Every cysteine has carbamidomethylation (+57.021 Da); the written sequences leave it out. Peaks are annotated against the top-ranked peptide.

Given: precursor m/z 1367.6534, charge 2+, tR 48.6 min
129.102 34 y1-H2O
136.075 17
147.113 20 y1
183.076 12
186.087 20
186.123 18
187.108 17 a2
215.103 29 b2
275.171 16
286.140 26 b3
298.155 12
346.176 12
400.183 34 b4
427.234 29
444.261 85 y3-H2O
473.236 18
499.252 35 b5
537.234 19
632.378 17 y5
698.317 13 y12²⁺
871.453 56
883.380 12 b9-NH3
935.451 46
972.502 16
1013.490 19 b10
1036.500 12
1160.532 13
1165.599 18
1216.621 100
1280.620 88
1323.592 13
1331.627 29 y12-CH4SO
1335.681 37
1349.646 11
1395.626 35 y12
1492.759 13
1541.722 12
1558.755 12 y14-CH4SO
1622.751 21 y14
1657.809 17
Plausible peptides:
1) DVANVSGEQIVNIGSQDM[+15.9949]NDAVW[+15.9949]LK (0.35)

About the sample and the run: Species sampled: Prevotella intermedia ATCC 25611 = DSM 20706. The sample: strain: ATCC 25611; medium: brain-heart infusion and tryptic soy broth with hemin, vitamin K and cysteine; time: 24 h growth. Enzyme: trypsin. Instrument of acquisition: Orbitrap Fusion Lumos.